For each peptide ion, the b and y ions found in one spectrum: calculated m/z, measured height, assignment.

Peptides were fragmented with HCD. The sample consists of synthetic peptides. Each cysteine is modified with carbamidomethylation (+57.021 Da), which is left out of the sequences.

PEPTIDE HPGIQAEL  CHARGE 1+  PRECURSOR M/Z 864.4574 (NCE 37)
132.102   17 <y1>
235.119   999 <b2>
292.140   80 <b3>
405.224   45 <b4>
460.240   13 <y4>
533.283   36 <b5>
604.320   24 <b6>
727.398   74 <y7>
733.363   120 <b7>

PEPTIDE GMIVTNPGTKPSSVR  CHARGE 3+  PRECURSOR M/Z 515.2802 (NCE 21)
175.119   7 <y1>
189.069   163 <b2>
302.153   169 <b3>
401.222   41 <b4>
464.764   59 <y9 2+>
502.269   9 <b5>
521.786   73 <y10 2+>
545.304   20 <y5>
572.309   629 <y11 2+>
616.312   3 <b6>
621.844   999 <y12 2+>
678.386   663 <y13 2+>
831.468   3 <y8>
928.521   12 <y9>

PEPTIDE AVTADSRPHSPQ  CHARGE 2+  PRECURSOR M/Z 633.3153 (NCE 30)
147.076   999 <y1>
171.113   284 <b2>
244.129   933 <y2>
272.160   144 <b3>
331.161   218 <y3>
404.707   55 <y7 2+>
458.225   24 <b5>
462.220   18 <y8 2+>
468.238   29 <b9 2+>
497.739   63 <y9 2+>
511.754   45 <b10 2+>
548.263   431 <y10 2+>
565.273   100 <y5>
597.797   65 <y11 2+>
701.358   93 <b7>
721.374   37 <y6>
808.406   170 <y7>
923.433   184 <y8>
935.469   137 <b9>
994.470   210 <y9>
1022.501   309 <b10>
1095.518   280 <y10>

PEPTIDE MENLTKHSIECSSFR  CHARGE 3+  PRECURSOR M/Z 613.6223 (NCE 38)
175.119   303 <y1>
261.090   444 <b2>
322.187   78 <y2>
375.133   219 <b3>
409.219   98 <y3>
471.229   16 <b8 2+>
488.217   23 <b4>
496.251   264 <y4>
561.753   340 <y9 2+>
589.265   31 <b5>
625.801   92 <y10 2+>
656.282   519 <y5>
672.308   16 <b11 2+>
676.325   102 <y11 2+>
732.867   43 <y12 2+>
785.325   644 <y6>
789.888   83 <y13 2+>
854.410   74 <y14 2+>
898.409   374 <y7>
941.451   25 <b8>
985.441   999 <y8>
1122.500   699 <y9>
1250.595   115 <y10>
1351.642   80 <y11>

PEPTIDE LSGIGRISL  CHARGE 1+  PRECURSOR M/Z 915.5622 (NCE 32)
201.123   32 <b2>
258.145   61 <b3>
371.229   52 <b4>
428.250   20 <b5>
488.319   26 <y4>
545.341   38 <y5>
584.352   344 <b6>
658.425   23 <y6>
697.436   71 <b7>
715.446   72 <y7>
784.468   117 <b8>
802.478   999 <y8>